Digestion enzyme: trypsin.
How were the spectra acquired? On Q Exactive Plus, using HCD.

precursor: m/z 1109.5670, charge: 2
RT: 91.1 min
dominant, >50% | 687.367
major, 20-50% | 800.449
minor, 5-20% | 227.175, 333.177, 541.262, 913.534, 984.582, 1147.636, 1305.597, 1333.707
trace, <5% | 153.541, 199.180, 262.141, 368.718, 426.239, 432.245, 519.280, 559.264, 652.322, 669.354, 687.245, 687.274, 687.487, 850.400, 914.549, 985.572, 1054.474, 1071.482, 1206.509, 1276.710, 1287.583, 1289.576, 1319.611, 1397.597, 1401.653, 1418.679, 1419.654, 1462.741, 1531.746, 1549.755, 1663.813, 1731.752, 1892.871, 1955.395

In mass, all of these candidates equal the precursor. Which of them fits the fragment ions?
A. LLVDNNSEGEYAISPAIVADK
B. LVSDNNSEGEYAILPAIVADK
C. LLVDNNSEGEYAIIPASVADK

C fits best. The number of matched b and y ions is 17 for A, 3 for B and 20 for C.

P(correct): 99%
Peaks accounted for: a2 at 199.180 | b2 at 227.175 | y2 at 262.141 | y3 at 333.177 | y4 at 432.245 | y5 at 519.280 | int. PASVAD at 541.262 | b6-NH3 at 652.322 | b6 at 669.354 | y7 at 687.367 | y8 at 800.449 | y9 at 913.534 | y10 at 984.582 | b10-NH3 at 1054.474 | b10 at 1071.482 | y11 at 1147.636 | b12-H2O at 1287.583 | b12 at 1305.597 | y13 at 1333.707 | b13-NH3 at 1401.653 | b13 at 1418.679 | y14 at 1462.741 | b14 at 1531.746 | y15 at 1549.755 | y16 at 1663.813 | y18 at 1892.871